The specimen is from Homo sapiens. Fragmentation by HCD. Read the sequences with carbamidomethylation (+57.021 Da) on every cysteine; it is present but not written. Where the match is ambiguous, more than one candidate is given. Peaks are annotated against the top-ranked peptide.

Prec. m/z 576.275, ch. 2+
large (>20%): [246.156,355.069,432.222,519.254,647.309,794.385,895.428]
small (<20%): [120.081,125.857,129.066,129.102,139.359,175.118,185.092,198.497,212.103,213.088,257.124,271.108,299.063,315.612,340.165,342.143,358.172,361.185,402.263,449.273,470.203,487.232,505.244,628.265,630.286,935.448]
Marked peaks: y1 +R 175.118; y2 +A 246.156; y3 +D 361.185; y4 +A 432.222; y5 +S 519.254; y6 +Q 647.309; y7 +F 794.385; y8 +T 895.428; b2 +GA 129.066; b3 +Q 257.124; b4 +T 358.172; b5 +F 505.244; y6-NH3 630.286; b4-H2O 340.165; b5-H2O 487.232; immonium F 120.081
Matches:
- GAQTFQSADAR (confidence 99%)
Calculated mass: 1150.5367 Da | Matched intensity: 80% | Bond coverage: 9 of 10 | Observed mass: 1150.535 Da | Order taken from the database: G1-A2